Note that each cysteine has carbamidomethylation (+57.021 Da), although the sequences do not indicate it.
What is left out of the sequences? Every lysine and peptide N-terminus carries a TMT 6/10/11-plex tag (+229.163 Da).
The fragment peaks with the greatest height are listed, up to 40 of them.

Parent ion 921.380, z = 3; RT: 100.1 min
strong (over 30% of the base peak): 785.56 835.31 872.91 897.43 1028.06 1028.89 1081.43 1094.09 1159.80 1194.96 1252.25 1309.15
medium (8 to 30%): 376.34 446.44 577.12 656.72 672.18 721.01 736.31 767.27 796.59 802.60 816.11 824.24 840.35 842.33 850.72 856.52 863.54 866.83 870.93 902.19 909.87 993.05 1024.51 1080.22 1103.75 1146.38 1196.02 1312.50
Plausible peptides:
  ALGGEDS(+79.97)ENEEELGDEAMMALDQ | 0.60
Observed mass: 2761.118 Da
Matched peaks: 446.44 (y4) | 577.12 (y5) | 672.18 (b11-H3PO4²⁺) | 721.01 (b11²⁺) | 736.31 (b12-H3PO4²⁺) | 785.56 (b12²⁺) | 842.33 (b13²⁺) | 1028.06 (b17²⁺) | 1080.22 (y10) | 1194.96 (b20²⁺)

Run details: Organism: Homo sapiens. Digestion of the proteins employed trypsin. Mass spectrometer Orbitrap Fusion Lumos, fragmentation CID. Expect fragment mass errors of up to 0.5 m/z.